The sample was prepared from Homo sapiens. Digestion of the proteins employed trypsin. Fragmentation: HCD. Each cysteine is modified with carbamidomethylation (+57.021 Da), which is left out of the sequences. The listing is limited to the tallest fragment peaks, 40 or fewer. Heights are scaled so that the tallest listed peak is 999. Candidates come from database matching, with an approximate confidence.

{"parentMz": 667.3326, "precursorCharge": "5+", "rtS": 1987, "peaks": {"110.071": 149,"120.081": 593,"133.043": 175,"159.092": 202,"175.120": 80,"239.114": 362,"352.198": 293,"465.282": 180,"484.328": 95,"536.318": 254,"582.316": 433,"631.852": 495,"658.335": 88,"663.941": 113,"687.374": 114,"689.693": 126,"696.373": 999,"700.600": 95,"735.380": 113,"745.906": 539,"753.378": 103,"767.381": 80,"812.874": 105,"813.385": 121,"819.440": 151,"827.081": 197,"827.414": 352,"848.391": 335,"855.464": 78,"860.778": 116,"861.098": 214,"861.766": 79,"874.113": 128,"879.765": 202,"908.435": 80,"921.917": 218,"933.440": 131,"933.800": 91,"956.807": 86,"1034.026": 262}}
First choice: THLLACGTGAFHPTCAFVEVGHRAEEPVLR - 0.99
PTMs: only the fixed ones; Theoretical neutral mass: 3331.6343 Da; Intensity explained: 84%; Bond coverage: 17 of 29; Source protein: Semaphorin-3B (SEMA3B, Q13214); Species: Homo sapiens; Residues the ladder does not order: T1-H2, G9-F11, P13-C15, G21-E26, P27-L29
Fragment assignments: 696.373 [y12(2+)], 120.081 [immonium F], 745.906 [y13(2+)], 631.852 [y11(2+)], 582.316 [y10(2+)], 239.114 [b2], 827.414 [y22(3+) 13C], 848.391 [b16(2+)], 352.198 [b3], 1034.026 [y18(2+)], 536.318 [b5], 921.917 [b17(2+)], 879.765 [y24(3+)], 827.081 [y22(3+)], 465.282 [b4], 133.043 [immonium C(cam)], 819.440 [y14(2+)], 110.071 [immonium H], 689.693 [y18(3+)], 860.778 [y23(3+)], 687.374 [y12-H2O(2+)], 735.380 [y19(3+)], 663.941 [precursor-NH3(5+)], 812.874 [b15(2+)], 753.378 [b7], 484.328 [y4], 956.807 [y26(3+)], 175.120 [y1]